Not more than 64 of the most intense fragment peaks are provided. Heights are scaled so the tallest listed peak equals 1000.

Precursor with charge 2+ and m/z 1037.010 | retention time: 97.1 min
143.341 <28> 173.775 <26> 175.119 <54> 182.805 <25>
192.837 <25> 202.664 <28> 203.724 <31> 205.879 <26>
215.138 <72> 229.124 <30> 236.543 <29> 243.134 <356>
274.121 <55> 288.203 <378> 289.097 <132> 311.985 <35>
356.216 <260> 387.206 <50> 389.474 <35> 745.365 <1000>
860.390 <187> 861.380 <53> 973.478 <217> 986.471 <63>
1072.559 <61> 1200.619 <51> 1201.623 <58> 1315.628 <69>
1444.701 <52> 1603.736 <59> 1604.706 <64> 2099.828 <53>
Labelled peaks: y1 = 175.119, a2 = 215.138, b2 = 243.134, LC(cam) internal = 274.121, y2 = 288.203, C(cam)Q internal = 289.097, b3 = 356.216, LLC(cam) internal = 387.206, y6 = 745.365, y7 = 860.390, y8 = 973.478, y9 = 1072.559, y10 = 1200.619, y10 M+1 = 1201.623, y11 = 1315.628, y13 = 1603.736
Putative IDs:
* IELLC(cam)QDQVLDPNMDLR with an M+1 precursor (confidence 85%)
* IELLC(cam)Q(deam)DQVLDPNMDLR (confidence 5%)
A deamidated peptide is hard to tell from a heavier isotope of the unmodified one.
Formula: C87H146N24O30S2; Calculated mass: 2071.0078 Da; Explained intensity: 83%; Backbone bonds with an ion: 11 of 16; Protein's organism: Homo sapiens; Order taken from the database: I1-E2, C5-Q6, P12-D15

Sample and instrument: Organism: Homo sapiens. The sample: material: cultured cells; fraction: HILIC fraction 12. Proteins were proteolysed with trypsin. Tandem mass spectra were obtained by HCD.